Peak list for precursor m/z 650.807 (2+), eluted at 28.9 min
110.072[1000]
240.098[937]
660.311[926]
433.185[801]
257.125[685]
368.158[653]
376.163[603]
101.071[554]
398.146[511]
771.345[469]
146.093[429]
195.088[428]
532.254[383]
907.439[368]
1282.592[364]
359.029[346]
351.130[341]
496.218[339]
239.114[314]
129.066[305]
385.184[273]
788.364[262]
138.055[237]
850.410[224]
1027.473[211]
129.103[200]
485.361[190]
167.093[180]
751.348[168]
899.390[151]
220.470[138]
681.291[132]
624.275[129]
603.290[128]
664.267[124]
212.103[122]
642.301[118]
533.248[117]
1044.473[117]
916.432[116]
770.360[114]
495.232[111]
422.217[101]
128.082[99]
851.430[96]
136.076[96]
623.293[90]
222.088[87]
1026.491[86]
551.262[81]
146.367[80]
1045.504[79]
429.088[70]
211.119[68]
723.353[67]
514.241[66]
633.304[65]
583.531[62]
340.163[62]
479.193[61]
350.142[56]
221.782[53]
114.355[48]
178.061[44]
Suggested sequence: QQQQQGAVGHGY (confidence 0.99)
Modified residues: none
Formula: C54H81N19O19
Calculated mass: 1299.5956 Da
Explained intensity: 71%
Bonds covered: 8 of 11
Protein match: Angiomotin-like protein 1 (AMOTL1, Q8IY63)
Position in protein: 207-218
Taxon: Homo sapiens
Residues the ladder does not order: H10-Y12
Assigned peaks: {"y3": 376.163, "y4": 433.185, "y5": 532.254, "y6": 603.290, "y7": 660.311, "y8": 788.364, "y9": 916.432, "b2": 257.125, "b3": 385.184, "y8-NH3": 771.345, "y9-NH3": 899.390, "y10-NH3": 1027.473, "y10-NH3^2": 514.241, "b2-H2O": 239.114, "b2-NH3": 240.098, "b3-NH3": 368.158, "b4-H2O": 495.232, "b4-NH3": 496.218, "b5-H2O": 623.293, "b5-NH3": 624.275, "b6-NH3": 681.291, "b7-H2O": 751.348, "b8-H2O": 850.410, "b9-H2O": 907.439, "b11-H2O^2": 551.262, "a1": 101.071, "p-NH3^2": 642.301, "int GA": 129.066, "int GH-CO": 167.093, "int GH": 195.088, "imm(H)": 110.072, "imm(Y)": 136.076}

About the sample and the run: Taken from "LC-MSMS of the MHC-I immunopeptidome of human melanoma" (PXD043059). The specimen is from Homo sapiens. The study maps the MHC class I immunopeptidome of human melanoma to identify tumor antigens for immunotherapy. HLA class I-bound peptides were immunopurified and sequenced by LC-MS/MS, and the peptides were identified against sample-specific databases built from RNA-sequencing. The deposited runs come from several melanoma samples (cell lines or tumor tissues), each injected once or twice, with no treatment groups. Recorded for this sample: extract: MHC class I immunoprecipitated peptides. The peptides under study were measured in the absence of a protease digestion step. Acquired on orbitrap.